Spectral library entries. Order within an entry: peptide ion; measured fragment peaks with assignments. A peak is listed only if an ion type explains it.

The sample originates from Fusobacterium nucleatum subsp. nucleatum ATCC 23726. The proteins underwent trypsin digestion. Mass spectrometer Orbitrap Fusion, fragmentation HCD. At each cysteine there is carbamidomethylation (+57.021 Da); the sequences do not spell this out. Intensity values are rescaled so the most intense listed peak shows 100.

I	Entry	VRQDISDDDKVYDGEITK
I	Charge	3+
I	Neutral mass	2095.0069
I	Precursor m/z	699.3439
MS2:
230.152	12% "y2-H2O"
239.153	11% "b2-NH3"
244.131	12% "internal-DK"
248.163	52% "y2"
256.178	9% "b2"
279.099	6% "internal-YD"
302.101	10% "internal-DGE"
361.248	18% "y3"
465.167	18% "internal-YDGE"
499.266	47% "b4"
526.788	7% "y9++"
547.313	34% "y5"
578.269	11% "b10-NH3++"
612.349	36% "b5"
627.310	21% "b11-H2O++"
636.321	40% "b11++"
662.341	29% "y6"
693.679	8% "p-NH3+++"
775.366	10% "b13++"
814.411	47% "b7"
825.404	98% "y7"
868.402	11% "b15++"
868.901	15% "b15++ 13C"
924.472	60% "y8"
929.436	65% "b8"
1044.462	100% "b9"
1172.562	23% "b10"
Confidence: near certain, 99%

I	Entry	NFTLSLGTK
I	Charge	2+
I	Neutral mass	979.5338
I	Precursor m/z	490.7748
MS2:
120.080	66% "imm(F)"
129.102	16% "y1-H2O"
130.086	5% "y1-NH3"
147.112	14% "y1"
187.144	8% "internal-TL-CO"
201.124	6% "y4-NH3++"
215.139	5% "internal-TL"
234.124	100% "a2"
245.092	11% "b2-NH3"
248.161	14% "y2"
262.119	20% "b2"
284.162	8% "internal-TLS-H2O"
287.172	8% "y3-H2O"
302.171	10% "internal-TLS"
305.183	43% "y3"
345.158	8% "b3-H2O"
359.193	5% "internal-SLGT"
418.267	23% "y4"
505.300	58% "y5"
600.370	6% "y6-H2O"
618.383	45% "y6"
701.422	9% "y7-H2O"
719.430	80% "y7"
866.506	5% "y8"
Confidence: near certain, 99%

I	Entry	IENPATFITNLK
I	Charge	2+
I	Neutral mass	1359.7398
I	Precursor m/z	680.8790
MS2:
120.080	26% "imm(F)"
129.102	44% "y1-H2O"
147.113	21% "y1"
169.098	17% "internal-PA"
212.102	14% "internal-NP"
215.139	89% "a2"
226.084	17% "internal-EN-H2O"
243.134	100% "b2"
244.092	25% "internal-EN"
357.180	36% "b3"
374.241	15% "y3"
417.216	14% "internal-PATF"
475.288	54% "y4"
502.795	22% "y9++"
530.296	13% "internal-PATFI"
588.373	40% "y5"
735.443	42% "y6"
836.486	58% "y7"
907.526	25% "y8"
1004.575	88% "y9"
1118.626	25% "y10"
Confidence: near certain, 99%

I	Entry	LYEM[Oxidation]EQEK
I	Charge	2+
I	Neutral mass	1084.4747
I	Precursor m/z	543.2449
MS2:
129.102	20% "y1-H2O"
130.086	5% "y1-NH3"
136.075	100% "imm(Y)"
147.112	14% "y1"
249.160	88% "a2"
259.076	6% "internal-EM[Oxidation]-H2O"
265.119	8% "internal-YE-CO"
276.155	7% "y2"
277.085	6% "internal-EM[Oxidation]"
277.155	17% "b2"
293.114	7% "internal-YE"
386.204	8% "y3-H2O"
387.187	10% "y3-NH3"
404.214	8% "y3"
515.247	7% "y4-H2O"
533.254	15% "y4"
616.293	16% "y5-CH4SO"
680.292	22% "y5"
745.337	47% "y6-CH4SO"
791.323	14% "y6-H2O"
809.335	53% "y6"
908.400	25% "y7-CH4SO"
972.398	25% "y7"
Confidence: near certain, 99%

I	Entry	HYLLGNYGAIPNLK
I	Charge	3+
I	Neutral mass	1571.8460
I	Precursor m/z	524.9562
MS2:
136.076	91% "imm(Y)"
147.113	9% "y1"
212.104	30% "internal-PN"
260.198	14% "y2"
273.136	8% "a2"
301.131	26% "b2"
325.189	21% "internal-IPN"
357.217	5% "y3-NH3"
374.242	8% "y3"
396.206	19% "b3-H2O"
414.216	20% "b3"
454.267	8% "y4-NH3"
471.294	100% "y4"
527.298	18% "b4"
655.410	10% "y6"
670.367	6% "a6"
698.363	41% "b6"
712.435	27% "y7"
901.418	8% "b8-NH3"
918.462	4% "b8"
972.465	8% "b9-NH3"
989.488	5% "b9"
Confidence: near certain, 99%

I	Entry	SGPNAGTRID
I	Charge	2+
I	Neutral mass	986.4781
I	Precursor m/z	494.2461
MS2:
212.103	38% "internal-PN"
339.131	13% "b4-NH3"
403.232	11% "y3"
413.707	17% "y8-NH3++"
422.219	32% "y8++"
561.302	100% "y5"
632.340	73% "y6"
729.359	21% "y7-NH3"
746.382	75% "y7"
Confidence: near certain, 99%